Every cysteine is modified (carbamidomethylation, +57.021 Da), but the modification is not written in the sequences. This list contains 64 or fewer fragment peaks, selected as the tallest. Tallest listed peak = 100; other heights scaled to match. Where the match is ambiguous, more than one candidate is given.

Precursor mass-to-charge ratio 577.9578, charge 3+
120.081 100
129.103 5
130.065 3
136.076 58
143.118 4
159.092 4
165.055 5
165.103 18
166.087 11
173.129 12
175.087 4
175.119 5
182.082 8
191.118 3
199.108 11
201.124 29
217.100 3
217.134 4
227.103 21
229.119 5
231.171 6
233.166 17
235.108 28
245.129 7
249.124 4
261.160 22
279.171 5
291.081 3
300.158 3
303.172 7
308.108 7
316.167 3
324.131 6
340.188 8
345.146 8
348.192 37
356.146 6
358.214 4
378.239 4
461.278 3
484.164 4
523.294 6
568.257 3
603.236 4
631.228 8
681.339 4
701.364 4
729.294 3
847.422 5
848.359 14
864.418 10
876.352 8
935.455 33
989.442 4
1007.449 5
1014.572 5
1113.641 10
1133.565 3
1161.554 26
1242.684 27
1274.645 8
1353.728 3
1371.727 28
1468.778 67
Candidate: not identified
Precursor neutral mass: 1730.852 Da

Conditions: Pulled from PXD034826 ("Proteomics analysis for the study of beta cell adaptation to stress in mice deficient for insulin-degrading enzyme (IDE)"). Sample source (organism): Mus musculus. Conditions of this sample: strain: NOD; material: pancreatic islets. The sample was digested using trypsin. The measurements were made on timsTOF. The peak lists were processed by MaxQuant, which moves fragments of known charge to their 1+ m/z.